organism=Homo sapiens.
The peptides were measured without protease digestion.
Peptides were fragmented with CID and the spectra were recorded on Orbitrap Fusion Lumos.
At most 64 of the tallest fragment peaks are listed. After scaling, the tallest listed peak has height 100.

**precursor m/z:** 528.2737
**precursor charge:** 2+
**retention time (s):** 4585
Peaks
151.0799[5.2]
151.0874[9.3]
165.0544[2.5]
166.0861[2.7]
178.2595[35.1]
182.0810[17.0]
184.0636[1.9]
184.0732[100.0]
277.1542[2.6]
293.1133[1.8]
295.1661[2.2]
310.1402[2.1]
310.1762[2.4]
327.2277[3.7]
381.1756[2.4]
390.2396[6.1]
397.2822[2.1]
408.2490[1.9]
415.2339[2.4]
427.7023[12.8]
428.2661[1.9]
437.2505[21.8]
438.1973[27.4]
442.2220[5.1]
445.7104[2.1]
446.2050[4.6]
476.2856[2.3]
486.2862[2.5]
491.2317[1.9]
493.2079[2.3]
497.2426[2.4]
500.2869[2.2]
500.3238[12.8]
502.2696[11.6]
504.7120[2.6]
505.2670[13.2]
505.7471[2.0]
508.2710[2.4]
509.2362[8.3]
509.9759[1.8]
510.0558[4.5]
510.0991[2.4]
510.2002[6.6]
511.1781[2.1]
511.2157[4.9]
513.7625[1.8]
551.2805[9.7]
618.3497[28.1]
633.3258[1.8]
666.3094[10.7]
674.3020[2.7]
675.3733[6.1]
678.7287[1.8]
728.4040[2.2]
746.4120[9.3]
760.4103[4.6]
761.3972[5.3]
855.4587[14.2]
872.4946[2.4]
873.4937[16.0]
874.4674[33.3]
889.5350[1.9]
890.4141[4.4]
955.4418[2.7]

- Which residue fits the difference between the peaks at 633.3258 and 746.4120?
  The spacing comes out at 113.0862. That corresponds to leucine or isoleucine (L/I), residue mass 113.0841.

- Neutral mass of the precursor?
  1054.533 Da [(m/z − 1.00728) × 2].

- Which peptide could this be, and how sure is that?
  1. YIDLGALAGY (0.95)

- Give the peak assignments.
  y1 = 182.0810, y3 = 310.1402, y6 = 551.2805, b2 = 277.1542, b4 = 505.2670, b6 = 633.3258, b7 = 746.4120, b9 = 874.4674, b7-18 = 728.4040

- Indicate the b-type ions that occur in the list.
  b2, b4, b6, b7 and b9.

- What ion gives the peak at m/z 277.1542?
  The peak at m/z 277.1542 comes from b2, that is, the first 2 residues (YI), charge 1+.